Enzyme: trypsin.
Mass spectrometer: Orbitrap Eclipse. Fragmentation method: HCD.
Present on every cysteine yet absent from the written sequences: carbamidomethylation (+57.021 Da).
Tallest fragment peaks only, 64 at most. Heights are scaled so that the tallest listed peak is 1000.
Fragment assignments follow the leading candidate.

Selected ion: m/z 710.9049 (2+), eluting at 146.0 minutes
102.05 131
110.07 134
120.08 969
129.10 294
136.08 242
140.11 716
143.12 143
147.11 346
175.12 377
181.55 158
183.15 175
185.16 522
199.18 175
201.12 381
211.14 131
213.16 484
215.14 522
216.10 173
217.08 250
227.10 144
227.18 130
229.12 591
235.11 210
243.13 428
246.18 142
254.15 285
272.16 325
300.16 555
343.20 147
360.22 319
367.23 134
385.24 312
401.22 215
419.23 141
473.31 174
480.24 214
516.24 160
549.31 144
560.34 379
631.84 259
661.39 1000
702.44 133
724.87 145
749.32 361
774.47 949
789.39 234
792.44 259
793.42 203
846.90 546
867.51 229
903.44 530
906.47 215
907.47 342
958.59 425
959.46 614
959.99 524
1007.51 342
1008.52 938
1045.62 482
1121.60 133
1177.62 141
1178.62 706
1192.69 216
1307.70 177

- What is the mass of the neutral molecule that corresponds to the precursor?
  1419.795 Da, the result of (m/z minus 1.00728) times 2.

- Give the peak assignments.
  147.11 -> y1; 246.18 -> y2; 360.22 -> y3; 473.31 -> y4; 560.34 -> y5; 661.39 -> y6; 774.47 -> y7; 958.59 -> y8; 1045.62 -> y9; 1192.69 -> y10; 229.12 -> b2; 129.10 -> y1-H2O; 343.20 -> y3-NH3; 201.12 -> a2; 367.23 -> internal SK(+56.03)L-H2O; 385.24 -> internal SK(+56.03)L; 401.22 -> internal FSK(+56.03)-H2O; 419.23 -> internal FSK(+56.03); 120.08 -> imm F

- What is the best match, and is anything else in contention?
  IDFSK(+56.03)LTSLNVK
Assignment confidence: 90%